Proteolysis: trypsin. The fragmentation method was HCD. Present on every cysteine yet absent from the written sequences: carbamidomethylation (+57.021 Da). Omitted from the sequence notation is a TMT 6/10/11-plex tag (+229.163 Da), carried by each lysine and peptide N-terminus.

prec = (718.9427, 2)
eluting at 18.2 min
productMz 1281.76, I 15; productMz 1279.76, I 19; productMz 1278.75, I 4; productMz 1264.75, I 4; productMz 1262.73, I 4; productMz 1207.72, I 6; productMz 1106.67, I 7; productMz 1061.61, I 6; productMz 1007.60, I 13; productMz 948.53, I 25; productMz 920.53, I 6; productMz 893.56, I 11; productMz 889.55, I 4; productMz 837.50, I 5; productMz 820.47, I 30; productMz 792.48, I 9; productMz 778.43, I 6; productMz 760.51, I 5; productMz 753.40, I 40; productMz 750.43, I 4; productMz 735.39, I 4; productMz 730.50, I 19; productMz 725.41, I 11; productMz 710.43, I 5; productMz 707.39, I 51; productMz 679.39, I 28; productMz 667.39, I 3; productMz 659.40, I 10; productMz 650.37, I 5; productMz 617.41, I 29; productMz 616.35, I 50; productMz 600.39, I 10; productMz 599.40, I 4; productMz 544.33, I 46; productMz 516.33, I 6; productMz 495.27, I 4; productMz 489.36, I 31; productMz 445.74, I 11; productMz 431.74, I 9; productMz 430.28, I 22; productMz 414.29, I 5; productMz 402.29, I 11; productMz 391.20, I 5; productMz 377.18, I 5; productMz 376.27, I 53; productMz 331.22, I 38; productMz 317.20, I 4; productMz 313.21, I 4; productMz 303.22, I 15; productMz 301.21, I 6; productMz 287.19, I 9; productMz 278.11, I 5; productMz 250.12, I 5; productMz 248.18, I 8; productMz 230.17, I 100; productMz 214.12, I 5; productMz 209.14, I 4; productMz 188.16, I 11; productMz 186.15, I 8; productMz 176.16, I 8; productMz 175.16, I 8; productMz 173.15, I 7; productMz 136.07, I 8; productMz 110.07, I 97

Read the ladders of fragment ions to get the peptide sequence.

Precursor m/z 718.9427, charge 2+, neutral mass 1435.871 Da.

y series from the C-terminal end, starting value H2O + H+ (19.018):
y1 376.27: +357.25 = K(+229.16)
y2 489.36: +113.09 = L/I
y3 617.41: +128.05 = Q
y4 730.50: +113.09 = L/I
y5 893.56: +163.06 = Y
y6 1007.60: +114.04 = N
y7 1106.67: +99.07 = V
How far from the last y ion to MH+? 330.21 = T with the terminal +229.16

b ions: N-terminus first, starting mass one proton (1.007):
b1 331.22: +330.21 = T with the terminal +229.16
b2 430.28: +99.06 = V
b3 544.33: +114.05 = N
b4 707.39: +163.06 = Y
b5 820.47: +113.08 = L/I
b6 948.53: +128.06 = Q
b7 1061.61: +113.08 = L/I
From the end of the b ladder to the whole peptide (MH+, less water): 357.26 = K(+229.16)

Matched to TVNYIQLK, 1435.880 Da calc. The steps do not tell L from I, so the letters chosen there are not shown by the ladders.

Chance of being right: 99%
Peaks accounted for: 230.17 tag ion | 376.27 y1 | 707.39 b4 | 544.33 b3 | 331.22 b1 | 489.36 y2 | 820.47 b5 | 617.41 y3 | 679.39 a4 | 948.53 b6 | 430.28 b2 | 730.50 y4 | 303.22 a1 | 1007.60 y6 | 893.56 y5 | 402.29 a2 | 600.39 y3-NH3 | 792.48 a5 | 136.07 imm(Y) | 1106.67 y7 | 1061.61 b7 | 920.53 a6 | 516.33 a3 | 214.12 internal VN | 278.11 internal NY | 377.18 internal VNY | 250.12 internal NY-CO | 710.43 precursor-NH3(2+) | 391.20 internal NYI | 599.40 y3-H2O